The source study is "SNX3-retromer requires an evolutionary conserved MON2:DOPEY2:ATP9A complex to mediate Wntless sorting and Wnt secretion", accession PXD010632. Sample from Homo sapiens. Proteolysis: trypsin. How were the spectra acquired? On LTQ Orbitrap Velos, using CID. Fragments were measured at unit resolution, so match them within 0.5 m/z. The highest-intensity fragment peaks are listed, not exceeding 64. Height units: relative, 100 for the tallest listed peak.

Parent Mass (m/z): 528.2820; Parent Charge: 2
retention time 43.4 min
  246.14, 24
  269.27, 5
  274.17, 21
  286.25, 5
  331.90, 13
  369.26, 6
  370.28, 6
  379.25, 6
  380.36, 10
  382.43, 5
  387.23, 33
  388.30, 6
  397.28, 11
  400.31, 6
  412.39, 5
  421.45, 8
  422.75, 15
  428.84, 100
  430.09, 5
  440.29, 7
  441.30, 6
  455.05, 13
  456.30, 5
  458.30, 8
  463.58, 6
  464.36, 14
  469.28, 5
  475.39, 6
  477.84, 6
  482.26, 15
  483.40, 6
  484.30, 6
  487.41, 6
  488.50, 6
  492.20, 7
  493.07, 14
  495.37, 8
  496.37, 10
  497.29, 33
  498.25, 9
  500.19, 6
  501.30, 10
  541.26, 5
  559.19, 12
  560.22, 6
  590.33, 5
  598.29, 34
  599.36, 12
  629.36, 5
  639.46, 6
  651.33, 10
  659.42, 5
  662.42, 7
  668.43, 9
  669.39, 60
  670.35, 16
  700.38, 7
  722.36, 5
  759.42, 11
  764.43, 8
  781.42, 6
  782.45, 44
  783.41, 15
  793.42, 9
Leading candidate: C[Carbamidomethyl]LIATGGTPR[Label:13C(6)15N(4)]
Estimated probability: 99%
PTMs: carbamidomethylation on C1 and a heavy SILAC label on R10
Mass error: +2.4 ppm
Cleavages seen: 4 of 9
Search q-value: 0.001
Protein: Apoptosis-inducing factor 1, mitochondrial (AIFM1, O95831)
Taxon: Homo sapiens
Interpreted peaks:
  246.14, 24 = a2
  269.27, 5 = ?
  274.17, 21 = b2
  286.25, 5 = ?
  331.90, 13 = ?
  369.26, 6 = b3-H2O
  370.28, 6 = ?
  379.25, 6 = ?
  380.36, 10 = ?
  382.43, 5 = ?
  387.23, 33 = b3
  388.30, 6 = b3 13C
  397.28, 11 = ?
  400.31, 6 = ?
  412.39, 5 = ?
  421.45, 8 = ?
  422.75, 15 = ?
  428.84, 100 = ?
  430.09, 5 = ?
  440.29, 7 = ?
  441.30, 6 = ?
  455.05, 13 = ?
  456.30, 5 = ?
  458.30, 8 = b4
  463.58, 6 = ?
  464.36, 14 = ?
  469.28, 5 = ?
  475.39, 6 = ?
  477.84, 6 = ?
  482.26, 15 = ?
  483.40, 6 = ?
  484.30, 6 = ?
  487.41, 6 = ?
  488.50, 6 = ?
  492.20, 7 = ?
  493.07, 14 = ?
  495.37, 8 = ?
  496.37, 10 = ?
  497.29, 33 = y5
  498.25, 9 = y5 13C
  500.19, 6 = ?
  501.30, 10 = ?
  541.26, 5 = b5-H2O
  559.19, 12 = b5
  560.22, 6 = b5 13C
  590.33, 5 = ?
  598.29, 34 = y6
  599.36, 12 = y6 13C
  629.36, 5 = ?
  639.46, 6 = ?
  651.33, 10 = y7-H2O
  659.42, 5 = ?
  662.42, 7 = ?
  668.43, 9 = ?
  669.39, 60 = y7
  670.35, 16 = y7 13C
  700.38, 7 = ?
  722.36, 5 = ?
  759.42, 11 = ?
  764.43, 8 = y8-H2O
  781.42, 6 = ?
  782.45, 44 = y8
  783.41, 15 = y8 13C
  793.42, 9 = ?